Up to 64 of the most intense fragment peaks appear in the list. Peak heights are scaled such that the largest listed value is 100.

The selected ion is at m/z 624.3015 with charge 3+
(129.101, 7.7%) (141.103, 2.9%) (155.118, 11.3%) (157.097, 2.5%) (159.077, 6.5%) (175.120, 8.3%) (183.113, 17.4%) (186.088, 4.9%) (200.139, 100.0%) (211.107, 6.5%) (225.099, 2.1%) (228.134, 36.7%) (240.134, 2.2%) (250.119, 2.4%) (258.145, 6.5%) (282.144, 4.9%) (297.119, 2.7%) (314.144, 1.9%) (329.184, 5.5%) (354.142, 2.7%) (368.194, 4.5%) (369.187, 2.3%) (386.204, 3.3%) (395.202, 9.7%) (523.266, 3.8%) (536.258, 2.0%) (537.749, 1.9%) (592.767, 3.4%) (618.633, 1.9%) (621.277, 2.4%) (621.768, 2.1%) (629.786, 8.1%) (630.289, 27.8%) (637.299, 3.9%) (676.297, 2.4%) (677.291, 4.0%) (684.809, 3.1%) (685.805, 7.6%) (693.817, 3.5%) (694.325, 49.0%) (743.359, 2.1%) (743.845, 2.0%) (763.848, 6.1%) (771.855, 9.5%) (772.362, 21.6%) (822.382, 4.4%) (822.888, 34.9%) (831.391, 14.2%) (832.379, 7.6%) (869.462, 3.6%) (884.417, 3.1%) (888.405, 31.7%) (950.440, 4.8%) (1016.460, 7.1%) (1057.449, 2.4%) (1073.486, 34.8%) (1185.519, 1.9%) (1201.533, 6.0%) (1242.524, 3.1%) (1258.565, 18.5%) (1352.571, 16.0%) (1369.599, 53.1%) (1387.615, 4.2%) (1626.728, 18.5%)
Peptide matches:
- NLTGVQGQGQGHGNQGYR - almost certain
PTMs: none; Mass error: -0.2 ppm; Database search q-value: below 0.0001; Protein: Sacsin/Nov domain-containing protein (SMACR_02656, A0A8S9A0A3); Location: 1815-1832; Protein's organism: Sordaria macrospora
Marked peaks:
129.101 → int(GV-CO)
157.097 → int(GV)
159.077 → int(TG)
175.120 → y1
186.088 → int(QG)
200.139 → a2
211.107 → b2-NH3
228.134 → b2
240.134 → int(TGV-H2O)
258.145 → int(TGV)
314.144 → int(QGQ)
329.184 → b3
368.194 → b4-H2O
386.204 → b4
395.202 → y3
523.266 → y4
592.767 → y11-NH3²⁺
618.633 → p-NH3³⁺
621.277 → y12-NH3²⁺
629.786 → y12²⁺
637.299 → y5
677.291 → y6-NH3
693.817 → y13²⁺
694.325 → y6
743.359 → y14²⁺
771.855 → y15²⁺
822.382 → y16²⁺
831.391 → y7
888.405 → y8
1016.460 → y9
1073.486 → y10
1201.533 → y11
1258.565 → y12
1369.599 → y13-NH3
1626.728 → y16-NH3

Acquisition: Sample origin: Sordaria macrospora. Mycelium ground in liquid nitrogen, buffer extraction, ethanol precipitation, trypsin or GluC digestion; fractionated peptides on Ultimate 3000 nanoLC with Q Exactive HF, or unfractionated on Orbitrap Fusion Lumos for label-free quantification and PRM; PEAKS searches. Conditions of this sample: strain: R19027 (wild type); genotype: wild type; genome: PRJNA391581; material: mycelium; time: 7 days; medium: BMM liquid medium; method: trypsin digestion, pH 8. The digesting enzyme was trypsin.